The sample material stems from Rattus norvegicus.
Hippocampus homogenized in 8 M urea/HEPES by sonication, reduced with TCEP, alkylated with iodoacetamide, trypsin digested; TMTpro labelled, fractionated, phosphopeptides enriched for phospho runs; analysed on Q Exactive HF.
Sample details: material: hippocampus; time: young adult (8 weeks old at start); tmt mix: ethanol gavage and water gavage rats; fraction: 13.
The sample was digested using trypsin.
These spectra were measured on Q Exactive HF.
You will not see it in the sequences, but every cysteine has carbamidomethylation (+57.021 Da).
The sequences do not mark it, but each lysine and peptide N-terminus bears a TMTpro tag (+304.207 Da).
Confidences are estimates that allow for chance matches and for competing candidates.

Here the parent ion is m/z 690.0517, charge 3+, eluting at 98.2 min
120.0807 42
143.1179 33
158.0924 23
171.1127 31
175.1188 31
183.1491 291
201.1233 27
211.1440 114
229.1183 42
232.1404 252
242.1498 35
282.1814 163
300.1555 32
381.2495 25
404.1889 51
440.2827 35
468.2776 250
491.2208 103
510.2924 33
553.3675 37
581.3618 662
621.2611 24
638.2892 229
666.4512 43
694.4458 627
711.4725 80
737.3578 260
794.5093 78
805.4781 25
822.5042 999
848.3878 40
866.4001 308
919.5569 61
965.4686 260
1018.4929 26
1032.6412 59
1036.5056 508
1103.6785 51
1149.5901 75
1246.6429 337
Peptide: YLLQPIAVEVFSGDGR
Chance of being right: 0.99
Mods: only the fixed ones
Matched intensity: 99%
Backbone bonds with an ion: 14 of 15
Observed mass: 2067.133 Da
Residues the ladder does not order: G13-D14
Fragment ions:
120.0807 42 F immonium
143.1179 33 int(AV-CO)
158.0924 23 y1-NH3
171.1127 31 int(AV)
175.1188 31 y1
183.1491 291 int(PI-CO)
201.1233 27 int(VE-CO)
211.1440 114 int(PI)
229.1183 42 int(VE)
232.1404 252 y2
242.1498 35 int(LQ)
282.1814 163 int(PIA)
300.1555 32 int(AVE)
381.2495 25 int(PIAV)
404.1889 51 y4
440.2827 35 a1
468.2776 250 b1
491.2208 103 y5
510.2924 33 int(PIAVE)
553.3675 37 a2
581.3618 662 b2
621.2611 24 y6-NH3
638.2892 229 y6
666.4512 43 a3
694.4458 627 b3
711.4725 80 none
737.3578 260 y7
794.5093 78 a4
805.4781 25 b4-NH3
822.5042 999 b4
848.3878 40 y8-H2O
866.4001 308 y8
919.5569 61 b5
965.4686 260 y9
1018.4929 26 y10-H2O
1032.6412 59 b6
1036.5056 508 y10
1103.6785 51 b7
1149.5901 75 y11
1246.6429 337 y12